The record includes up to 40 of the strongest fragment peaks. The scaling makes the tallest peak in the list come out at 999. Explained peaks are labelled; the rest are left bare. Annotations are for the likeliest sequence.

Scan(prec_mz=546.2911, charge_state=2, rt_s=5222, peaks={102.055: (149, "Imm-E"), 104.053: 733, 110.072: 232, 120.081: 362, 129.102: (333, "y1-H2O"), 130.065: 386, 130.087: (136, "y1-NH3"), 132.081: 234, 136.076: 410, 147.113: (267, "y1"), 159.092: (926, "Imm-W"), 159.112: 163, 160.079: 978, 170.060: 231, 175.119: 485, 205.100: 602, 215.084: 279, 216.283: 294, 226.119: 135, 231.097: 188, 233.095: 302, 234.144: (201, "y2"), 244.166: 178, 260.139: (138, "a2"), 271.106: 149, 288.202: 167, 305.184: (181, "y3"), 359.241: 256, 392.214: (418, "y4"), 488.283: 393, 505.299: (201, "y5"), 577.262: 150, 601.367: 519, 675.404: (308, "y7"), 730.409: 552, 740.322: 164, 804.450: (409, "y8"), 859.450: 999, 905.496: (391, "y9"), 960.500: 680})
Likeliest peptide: WTEGLISASK, probability 99%
Elemental formula: C49H78N12O16; Calculated mass: 1090.5659 Da; Precursor error: +1.6 ppm; Backbone bonds with an ion: 8 of 9; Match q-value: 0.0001; Stretches of unproven order: G4-L5
Likely interfering peptide: MTEELEALR, charge 2, m/z 546.27; its peaks: 175.12 -> y1; 233.10 -> b2; 288.20 -> y2; 359.24 -> y3; 488.28 -> y4; 601.37 -> y5; 730.41 -> y6; 859.45 -> y7; 960.50 -> y8

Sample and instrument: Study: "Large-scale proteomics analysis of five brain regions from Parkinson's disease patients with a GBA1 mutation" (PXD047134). The sample was taken from Homo sapiens. Conditions of this sample: material: brain tissue; clinical group: idiopathic Parkinson's disease. The sample was digested using trypsin. Note that the data were acquired on Q Exactive HF with HCD fragmentation.